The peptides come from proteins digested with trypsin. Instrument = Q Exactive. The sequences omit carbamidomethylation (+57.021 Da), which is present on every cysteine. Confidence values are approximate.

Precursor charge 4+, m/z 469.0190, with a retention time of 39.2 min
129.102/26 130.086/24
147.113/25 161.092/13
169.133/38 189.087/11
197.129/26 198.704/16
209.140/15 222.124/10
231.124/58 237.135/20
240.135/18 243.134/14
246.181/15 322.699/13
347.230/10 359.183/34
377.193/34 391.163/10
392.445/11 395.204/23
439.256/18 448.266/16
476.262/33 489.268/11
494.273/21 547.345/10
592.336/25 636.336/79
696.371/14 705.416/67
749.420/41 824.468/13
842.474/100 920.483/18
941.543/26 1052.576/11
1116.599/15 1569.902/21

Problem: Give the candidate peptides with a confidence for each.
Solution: EKHVPVIEVHGTTVTVK
ID confidence: very high

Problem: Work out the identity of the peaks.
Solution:
m/z 147.113: y1
m/z 246.181: y2
m/z 347.230: y3
m/z 547.345: y5
m/z 705.416: y7
m/z 842.474: y8
m/z 941.543: y9
m/z 592.336: y11++
m/z 395.204: b3
m/z 494.273: b4
m/z 129.102: y1-H2O
m/z 130.086: y1-NH3
m/z 824.468: y8-H2O
m/z 1052.576: y10-H2O
m/z 240.135: b2-H2O
m/z 377.193: b3-H2O
m/z 476.262: b4-H2O
m/z 169.133: internal VP-CO
m/z 197.129: internal VP
m/z 209.140: internal HV-CO
m/z 237.135: internal HV
m/z 243.134: internal IE
m/z 439.256: internal PVIE

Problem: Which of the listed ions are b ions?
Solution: b3 and b4.

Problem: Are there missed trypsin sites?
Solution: 1, C-terminal to K2.